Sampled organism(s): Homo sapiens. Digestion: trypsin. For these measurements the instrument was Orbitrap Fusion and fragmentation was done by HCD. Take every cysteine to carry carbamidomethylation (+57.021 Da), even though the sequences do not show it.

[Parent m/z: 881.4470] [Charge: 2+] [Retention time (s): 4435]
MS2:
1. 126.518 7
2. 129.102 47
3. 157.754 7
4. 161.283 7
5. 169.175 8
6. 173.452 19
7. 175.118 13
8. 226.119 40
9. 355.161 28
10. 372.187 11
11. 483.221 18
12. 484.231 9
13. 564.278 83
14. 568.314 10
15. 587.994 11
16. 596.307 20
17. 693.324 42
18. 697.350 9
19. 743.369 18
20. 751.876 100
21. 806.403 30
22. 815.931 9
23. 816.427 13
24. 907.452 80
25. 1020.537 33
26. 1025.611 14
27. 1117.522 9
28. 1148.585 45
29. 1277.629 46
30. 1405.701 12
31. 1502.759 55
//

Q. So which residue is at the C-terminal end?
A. Arginine, written R.

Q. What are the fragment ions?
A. 175.12 = y1 | 226.12 = int. PQ | 355.16 = int. PQE | 483.22 = int. PQEQ | 564.28 = y4 | 596.31 = int. PQEQL | 693.32 = y5 | 697.35 = int. PQEQLT | 743.37 = y12-NH3^2 | 751.88 = y12^2 | 806.40 = y6 | 815.93 = y13^2 | 816.43 = y13^2 13C | 907.45 = y7 | 1020.54 = y8 | 1148.59 = y9 | 1277.63 = y10 | 1405.70 = y11 | 1502.76 = y12

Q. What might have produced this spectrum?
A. MKPQEQLTLEPYER [high]